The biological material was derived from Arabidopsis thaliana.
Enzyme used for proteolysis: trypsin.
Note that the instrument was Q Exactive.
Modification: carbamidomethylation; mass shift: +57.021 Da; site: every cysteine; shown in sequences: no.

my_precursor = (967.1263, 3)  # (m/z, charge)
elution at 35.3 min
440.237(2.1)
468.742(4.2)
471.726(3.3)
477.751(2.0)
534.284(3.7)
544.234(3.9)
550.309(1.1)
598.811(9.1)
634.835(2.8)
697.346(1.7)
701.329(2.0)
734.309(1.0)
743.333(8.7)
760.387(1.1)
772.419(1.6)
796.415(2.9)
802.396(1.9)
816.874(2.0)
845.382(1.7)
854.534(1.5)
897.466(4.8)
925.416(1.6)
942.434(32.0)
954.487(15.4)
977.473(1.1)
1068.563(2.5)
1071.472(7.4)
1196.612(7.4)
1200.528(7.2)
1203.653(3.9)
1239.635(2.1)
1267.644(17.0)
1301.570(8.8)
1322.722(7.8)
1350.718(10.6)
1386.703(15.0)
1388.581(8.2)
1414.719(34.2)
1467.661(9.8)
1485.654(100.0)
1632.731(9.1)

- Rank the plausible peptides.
  RGPPAAM(ox)VTGLEAFPSTEEPGSSFEYR (99%)

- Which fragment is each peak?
  b9-18^2 (440.237) | b10-18^2 (468.742) | y8^2 (471.726) | b10^2 (477.751) | b11^2 (534.284) | b6 (550.309) | b12^2 (598.811) | b7 (697.346) | y5 (701.329) | y13^2 (743.333) | b8 (796.415) | y14^2 (816.874) | y7 (845.382) | b9 (897.466) | y8-17 (925.416) | y8 (942.434) | b10 (954.487) | y9 (1071.472) | b12 (1196.612) | y10 (1200.528) | b13-64 (1203.653) | b13 (1267.644) | y11 (1301.570) | b14-64 (1350.718) | b14 (1414.719) | y13-18 (1467.661) | y13 (1485.654) | y14 (1632.731)

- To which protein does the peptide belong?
  acylphosphatase (At5g03370, A0A654FXY8), residues 142 to 168 (other genes whose proteins hold it: 1).